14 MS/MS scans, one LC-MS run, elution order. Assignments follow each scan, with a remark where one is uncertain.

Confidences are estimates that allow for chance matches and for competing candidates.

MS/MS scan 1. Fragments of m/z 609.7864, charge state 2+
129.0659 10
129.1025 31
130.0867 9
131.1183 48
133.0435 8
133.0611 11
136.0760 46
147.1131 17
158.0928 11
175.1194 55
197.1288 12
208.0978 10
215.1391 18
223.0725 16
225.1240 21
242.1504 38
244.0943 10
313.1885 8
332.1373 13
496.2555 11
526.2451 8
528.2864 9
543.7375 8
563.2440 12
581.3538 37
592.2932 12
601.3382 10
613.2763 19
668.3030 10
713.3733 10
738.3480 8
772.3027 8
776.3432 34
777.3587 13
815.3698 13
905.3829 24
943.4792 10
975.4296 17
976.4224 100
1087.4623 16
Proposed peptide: LQAEYSMGYR at M+1
Probability: 0.99
Chemical formula: C53H80N14O17S
Residues the ladder does not order: L1-Q2, M7-Y9
Matched peaks:
136.08 → Y immonium
158.09 → y1-NH3
175.12 → y1
225.12 → b2-NH3
242.15 → b2
313.19 → b3
526.25 → y4
543.74 → y9-H2O++
613.28 → y5
776.34 → y6
905.38 → y7
976.42 → y8
1087.46 → y9-NH3

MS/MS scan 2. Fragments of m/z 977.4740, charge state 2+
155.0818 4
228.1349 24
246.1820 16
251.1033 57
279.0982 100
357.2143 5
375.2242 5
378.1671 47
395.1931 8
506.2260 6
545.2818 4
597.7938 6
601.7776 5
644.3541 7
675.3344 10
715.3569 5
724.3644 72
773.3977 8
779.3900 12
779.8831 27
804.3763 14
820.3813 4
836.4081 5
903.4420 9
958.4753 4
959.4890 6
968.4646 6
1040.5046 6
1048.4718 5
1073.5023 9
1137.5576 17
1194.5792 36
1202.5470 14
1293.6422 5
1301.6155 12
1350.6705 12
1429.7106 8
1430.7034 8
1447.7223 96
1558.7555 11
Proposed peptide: DYVQPGVGPHVEGQDEVK at M+1
Probability: 0.99
Chemical formula: C85H129N23O30
Residues the ladder does not order: D1-Y2, G13-D15, V17-K18
Matched peaks:
155.08 → internal PG
228.13 → internal VQ
246.18 → y2
251.10 → a2
279.10 → b2
357.21 → y3-H2O
375.22 → y3
378.17 → b3
506.23 → b4
545.28 → internal PGVGPH
597.79 → y11++
675.33 → y6
715.36 → y14-H2O++
724.36 → y14++
779.39 → y15-H2O++
779.88 → y15-NH3++
804.38 → y7
903.44 → y8
968.46 → precursor-NH3++
1040.50 → y9
1137.56 → y10
1194.58 → y11
1293.64 → y12
1350.67 → y13
1429.71 → y14-H2O
1430.70 → y14-NH3
1447.72 → y14
1558.76 → y15-NH3

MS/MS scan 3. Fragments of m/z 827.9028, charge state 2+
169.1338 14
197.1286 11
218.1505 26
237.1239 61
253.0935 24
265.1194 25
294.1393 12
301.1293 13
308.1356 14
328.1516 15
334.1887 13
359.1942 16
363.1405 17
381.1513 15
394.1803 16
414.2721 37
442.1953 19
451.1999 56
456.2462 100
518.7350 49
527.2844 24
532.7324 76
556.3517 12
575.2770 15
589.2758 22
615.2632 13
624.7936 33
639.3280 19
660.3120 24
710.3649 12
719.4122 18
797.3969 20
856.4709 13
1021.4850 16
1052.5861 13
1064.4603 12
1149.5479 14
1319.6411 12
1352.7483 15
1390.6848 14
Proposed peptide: TYAGLQ(+0.98)YC(+57.02)AVAPPDK
Probability: 0.55
Close rivals: TYAGLQYC(+57.02)AVAPPDK at M+1 (0.20)
Matched peaks, taking the likeliest candidate:
237.12 → a2
265.12 → b2
359.19 → y3
456.25 → y4
527.28 → y5
575.28 → y10++
660.31 → y12++
1319.64 → y12
1390.68 → y13

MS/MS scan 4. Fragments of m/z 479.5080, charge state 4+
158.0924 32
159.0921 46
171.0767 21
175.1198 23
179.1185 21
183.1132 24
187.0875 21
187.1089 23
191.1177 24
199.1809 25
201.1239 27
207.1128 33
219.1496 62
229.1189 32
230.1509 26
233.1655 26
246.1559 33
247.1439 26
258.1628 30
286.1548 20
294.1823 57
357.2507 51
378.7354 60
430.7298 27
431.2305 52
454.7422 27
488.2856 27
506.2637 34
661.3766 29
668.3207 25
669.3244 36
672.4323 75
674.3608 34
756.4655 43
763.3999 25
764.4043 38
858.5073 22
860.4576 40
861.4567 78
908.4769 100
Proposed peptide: LNAFM(+15.99)ALTKPHWIEAR at M+1
Probability: 0.65
Close rivals: LN(+0.98)AFM(+15.99)ALTKPHWIEAR (0.20)
Matched peaks, taking the likeliest candidate:
158.09 → y1-NH3
159.09 → W immonium
175.12 → y1
246.16 → y2
454.74 → y7++
488.29 → y4
661.38 → y11++
674.36 → y5
861.46 → b15-H2O++
908.48 → y7

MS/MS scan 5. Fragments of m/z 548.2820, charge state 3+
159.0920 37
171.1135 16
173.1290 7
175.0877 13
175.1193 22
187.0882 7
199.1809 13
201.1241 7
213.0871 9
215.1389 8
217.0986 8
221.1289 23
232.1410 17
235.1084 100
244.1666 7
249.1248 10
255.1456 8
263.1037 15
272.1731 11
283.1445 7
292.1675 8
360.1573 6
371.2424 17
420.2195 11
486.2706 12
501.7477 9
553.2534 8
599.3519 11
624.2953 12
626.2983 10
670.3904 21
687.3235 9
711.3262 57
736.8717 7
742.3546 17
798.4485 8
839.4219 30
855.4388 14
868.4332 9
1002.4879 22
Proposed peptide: AVVVN(-17.03)GQHIFTFDGR
Probability: 0.25
Close rivals: AVVVNGQ(-17.03)HIFTFDGR (0.10)
Matched peaks, taking the likeliest candidate:
171.11 → b2
175.12 → y1
232.14 → y2
736.87 → y13++
742.35 → y6
855.44 → y7

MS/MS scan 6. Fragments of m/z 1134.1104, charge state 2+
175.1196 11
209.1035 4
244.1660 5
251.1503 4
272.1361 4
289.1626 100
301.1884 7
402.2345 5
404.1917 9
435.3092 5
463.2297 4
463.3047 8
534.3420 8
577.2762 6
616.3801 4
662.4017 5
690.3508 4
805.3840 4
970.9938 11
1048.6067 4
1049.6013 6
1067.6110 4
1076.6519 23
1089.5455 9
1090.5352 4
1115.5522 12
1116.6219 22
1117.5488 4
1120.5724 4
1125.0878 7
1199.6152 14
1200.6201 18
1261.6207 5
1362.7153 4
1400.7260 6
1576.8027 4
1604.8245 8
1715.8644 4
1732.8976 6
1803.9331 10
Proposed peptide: IVLHAQGFSIPEEEVTLTGPK at M+2
Probability: 0.85
Chemical formula: C103H165N25O32
Residues the ladder does not order: I1-H4, G7-I10, P11-L17, P20-K21
Matched peaks:
244.17 → y2
301.19 → y3
402.23 → y4
435.31 → a4
463.30 → b4
534.34 → b5
662.40 → b6
1048.61 → b10-H2O
1049.60 → b10-H2O 13C
1199.62 → y11
1200.62 → y11 13C
1732.90 → b16-H2O

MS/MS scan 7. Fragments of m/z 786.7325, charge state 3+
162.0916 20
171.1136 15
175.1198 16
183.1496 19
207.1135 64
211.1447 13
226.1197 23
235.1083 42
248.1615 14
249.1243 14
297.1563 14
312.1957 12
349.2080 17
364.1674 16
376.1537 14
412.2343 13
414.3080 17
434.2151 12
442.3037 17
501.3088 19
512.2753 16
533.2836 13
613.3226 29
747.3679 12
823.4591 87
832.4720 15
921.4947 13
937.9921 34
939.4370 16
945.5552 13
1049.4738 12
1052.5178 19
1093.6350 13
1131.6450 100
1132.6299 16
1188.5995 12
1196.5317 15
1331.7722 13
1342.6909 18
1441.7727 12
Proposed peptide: FSFTPQAHVNYEIPITYTTK at M+1
Probability: 0.90
Chemical formula: C111H161N25O32
Residues the ladder does not order: F1-S2, F3-T4, P5-H8, N10-I13, P14-I15, T19-K20
Matched peaks:
183.15 → internal IP-CO
207.11 → a2
211.14 → internal IP
226.12 → internal PQ
235.11 → b2
248.16 → y2
249.12 → internal FT
297.16 → internal PQA
312.20 → internal PIT
349.21 → y3
364.17 → b3-H2O
412.23 → y7++
434.22 → internal PQAH
512.28 → y4
533.28 → internal PQAHV
613.32 → y5
823.46 → y7
937.99 → y16++
1342.69 → y11
1441.77 → y12

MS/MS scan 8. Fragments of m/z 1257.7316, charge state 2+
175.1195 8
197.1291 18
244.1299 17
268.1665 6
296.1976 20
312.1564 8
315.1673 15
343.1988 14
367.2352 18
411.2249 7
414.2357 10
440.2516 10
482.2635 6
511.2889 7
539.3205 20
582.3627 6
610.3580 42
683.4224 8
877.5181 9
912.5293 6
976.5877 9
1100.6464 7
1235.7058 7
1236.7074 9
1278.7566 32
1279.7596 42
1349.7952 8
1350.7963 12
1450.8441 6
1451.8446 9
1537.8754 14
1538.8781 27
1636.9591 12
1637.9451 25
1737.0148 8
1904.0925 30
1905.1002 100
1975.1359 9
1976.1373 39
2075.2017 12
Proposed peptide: KDPVVAPAVVSTAPAVVSAAPAVVAAR at M+1
Probability: 0.90
Chemical formula: C113H193N31O33
Residues the ladder does not order: K1-D2, P3-V4, P7-V9, P14-V17, S18-A20, P21-A26
Matched peaks:
175.12 → y1
244.13 → b2
268.17 → internal VAP
296.20 → internal PVV
312.16 → internal DPV
367.24 → internal PVVA
411.22 → internal DPVV
440.25 → b4
539.32 → b5
582.36 → a6
610.36 → b6
683.42 → y7
877.52 → b9
912.53 → y10
976.59 → b10
1235.71 → b13
1236.71 → b13 13C
1278.76 → y14
1279.76 → y14 13C
1349.80 → y15
1350.80 → y15 13C
1450.84 → y16
1451.84 → y16 13C
1537.88 → y17
1538.88 → y17 13C
1904.09 → y21
1905.10 → y21 13C
1975.14 → y22
1976.14 → y22 13C

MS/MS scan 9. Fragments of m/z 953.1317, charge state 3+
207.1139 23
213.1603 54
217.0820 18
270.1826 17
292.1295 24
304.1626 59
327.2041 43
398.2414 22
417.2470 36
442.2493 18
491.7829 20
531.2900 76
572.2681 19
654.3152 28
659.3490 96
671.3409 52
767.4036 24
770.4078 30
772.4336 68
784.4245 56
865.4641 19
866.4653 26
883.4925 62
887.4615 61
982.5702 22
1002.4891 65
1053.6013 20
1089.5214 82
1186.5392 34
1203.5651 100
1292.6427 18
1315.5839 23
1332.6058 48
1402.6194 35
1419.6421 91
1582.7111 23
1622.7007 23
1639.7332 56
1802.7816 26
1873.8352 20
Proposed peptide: IVNASEGLVVAYGYSENSDDIQNLER at M+2
Probability: 0.99
Chemical formula: C122H191N33O46
Residues the ladder does not order: I1-V2, S5-G7, E25-R26
Matched peaks:
213.16 → b2
217.08 → internal SE
270.18 → internal GLV
292.13 → internal AYG
304.16 → y2
327.20 → b3
398.24 → b4
417.25 → y3
531.29 → y4
654.32 → b7-NH3
659.35 → y5
671.34 → b7
767.40 → b8-NH3
772.43 → y6
784.42 → b8
866.47 → b9-NH3
883.49 → b9
887.46 → y7
1002.49 → y8
1053.60 → b11
1089.52 → y9
1186.54 → y10-NH3
1203.57 → y10
1315.58 → y11-NH3
1332.61 → y11
1402.62 → y12-NH3
1419.64 → y12
1582.71 → y13
1622.70 → y14-NH3
1639.73 → y14
1802.78 → y15
1873.84 → y16

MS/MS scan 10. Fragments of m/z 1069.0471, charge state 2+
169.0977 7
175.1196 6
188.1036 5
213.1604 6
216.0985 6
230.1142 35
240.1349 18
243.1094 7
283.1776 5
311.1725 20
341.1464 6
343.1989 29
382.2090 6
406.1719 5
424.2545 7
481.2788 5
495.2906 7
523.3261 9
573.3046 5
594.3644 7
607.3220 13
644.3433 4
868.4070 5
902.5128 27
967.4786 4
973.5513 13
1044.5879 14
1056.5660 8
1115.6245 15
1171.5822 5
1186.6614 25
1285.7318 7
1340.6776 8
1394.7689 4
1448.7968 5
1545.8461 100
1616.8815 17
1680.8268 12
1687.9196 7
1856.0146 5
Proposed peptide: TQLLPDQPYIVNIDYESK at M+1
Probability: 0.90
Chemical formula: C97H150N22O32
Residues the ladder does not order: T1-Q2, P5-Q7, P8-I10, N12-K18
Matched peaks:
230.11 → b2
343.20 → b3
868.41 → y7
967.48 → y8
1340.68 → y11
1680.83 → y14

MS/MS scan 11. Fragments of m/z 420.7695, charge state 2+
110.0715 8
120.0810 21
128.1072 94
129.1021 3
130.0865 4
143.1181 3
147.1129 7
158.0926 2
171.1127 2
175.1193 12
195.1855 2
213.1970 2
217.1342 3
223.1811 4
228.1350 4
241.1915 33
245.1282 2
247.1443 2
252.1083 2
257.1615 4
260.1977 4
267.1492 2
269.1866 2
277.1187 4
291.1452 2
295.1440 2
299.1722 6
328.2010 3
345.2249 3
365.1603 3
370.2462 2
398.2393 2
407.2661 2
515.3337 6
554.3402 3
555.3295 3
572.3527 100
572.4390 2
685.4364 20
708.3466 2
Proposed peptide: (+42.01)-LIGGLAVR
Probability: 0.85
Chemical formula: C38H69N11O10
Precursor mass error: +1.9 ppm
Residues the ladder does not order: G4-L5, A6-V7
Matched peaks:
128.11 → a1
143.12 → internal IG-CO
158.09 → y1-NH3
171.11 → internal IG
175.12 → y1
228.14 → internal IGG
241.19 → a2
257.16 → y2-NH3
269.19 → b2
299.17 → internal GGLA
328.20 → y3-NH3
345.22 → y3
515.33 → y5
555.33 → y6-NH3
572.35 → y6
685.44 → y7

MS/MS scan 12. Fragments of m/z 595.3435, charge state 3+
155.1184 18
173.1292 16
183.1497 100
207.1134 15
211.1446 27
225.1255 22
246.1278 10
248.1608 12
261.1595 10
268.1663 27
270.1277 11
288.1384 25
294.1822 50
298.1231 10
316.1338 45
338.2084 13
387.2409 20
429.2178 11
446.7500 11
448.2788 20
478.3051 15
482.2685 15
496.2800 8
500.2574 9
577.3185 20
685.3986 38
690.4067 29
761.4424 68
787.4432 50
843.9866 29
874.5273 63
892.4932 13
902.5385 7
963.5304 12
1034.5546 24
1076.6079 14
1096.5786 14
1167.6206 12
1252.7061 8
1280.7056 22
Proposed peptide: PLGFPLDRPVVDALFK
Probability: 0.90
Chemical formula: C86H134N20O21
Precursor mass error: +3.0 ppm
Residues the ladder does not order: P5-D12, A13-L14, F15-K16
Matched peaks:
183.15 → a2
211.14 → b2
268.17 → b3
294.18 → y2
478.31 → y4
685.40 → y12++
787.44 → y14++
843.99 → y15++

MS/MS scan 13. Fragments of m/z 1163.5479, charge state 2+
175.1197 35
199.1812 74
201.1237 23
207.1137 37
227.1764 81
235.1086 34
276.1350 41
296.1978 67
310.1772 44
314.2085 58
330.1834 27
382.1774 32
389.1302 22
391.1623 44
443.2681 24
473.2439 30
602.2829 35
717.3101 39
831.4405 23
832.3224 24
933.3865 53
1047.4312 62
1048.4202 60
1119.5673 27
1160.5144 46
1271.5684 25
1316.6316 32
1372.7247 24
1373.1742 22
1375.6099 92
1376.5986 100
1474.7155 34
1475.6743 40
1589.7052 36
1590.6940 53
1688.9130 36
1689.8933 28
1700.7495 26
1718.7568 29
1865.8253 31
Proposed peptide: ILSFFQDVSQ(+0.98)LNTDDEYYK
Probability: 0.40
Close rivals: ILSFFQ(+0.98)DVSQLNTDDEYYK (0.30); ILSFFQDVSQLN(+0.98)TDDEYYK (0.15); ILSFFQDVSQLNTDDEYYK at M+1 (0.05)
Matched peaks, taking the likeliest candidate:
199.18 → a2
201.12 → internal LS
207.11 → internal SF-CO
227.18 → b2
235.11 → internal SF
276.14 → internal FQ
296.20 → b3-H2O
310.18 → y2
314.21 → b3
382.18 → internal SFF
391.16 → internal FQD
443.27 → b4-H2O
473.24 → y3
602.28 → y4
717.31 → y5
933.39 → y7
1047.43 → y8
1160.51 → y9
1376.60 → y11
1475.67 → y12
1590.69 → y13
1700.75 → y14-H2O
1718.76 → y14
1865.83 → y15

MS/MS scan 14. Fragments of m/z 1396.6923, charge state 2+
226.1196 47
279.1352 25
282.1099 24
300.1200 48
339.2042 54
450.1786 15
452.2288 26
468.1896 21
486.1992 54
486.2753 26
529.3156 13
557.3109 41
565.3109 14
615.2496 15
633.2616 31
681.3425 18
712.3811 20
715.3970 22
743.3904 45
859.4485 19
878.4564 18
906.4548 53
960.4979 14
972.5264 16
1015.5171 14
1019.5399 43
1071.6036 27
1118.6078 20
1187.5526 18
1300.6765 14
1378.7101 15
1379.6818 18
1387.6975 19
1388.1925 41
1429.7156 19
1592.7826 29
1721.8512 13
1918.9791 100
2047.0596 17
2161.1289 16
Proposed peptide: (+42.01)-EQWFLQPTKYENDVLFFIYNR
Probability: 0.70
Matched peaks:
226.12 → internal QP
282.11 → b2-H2O
300.12 → b2
339.20 → internal LQP
452.23 → y3
468.19 → b3-H2O
486.20 → b3
486.28 → internal FLQP
565.31 → y4
712.38 → y5
859.45 → y6
972.53 → y7
1015.52 → y16-NH3++
1071.60 → y8
1300.68 → y10
1387.70 → precursor-H2O++
1388.19 → precursor-NH3++
1429.72 → y11
1592.78 → y12
1918.98 → y15

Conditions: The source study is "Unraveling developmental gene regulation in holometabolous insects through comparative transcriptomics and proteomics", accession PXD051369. This one is from Bombyx mori. Recorded for this sample: material: whole animal; time: pupa, day 3 post-pupation; stage: pupa. Proteolytic enzyme: trypsin. Acquired on Orbitrap Exploris 480 with HCD.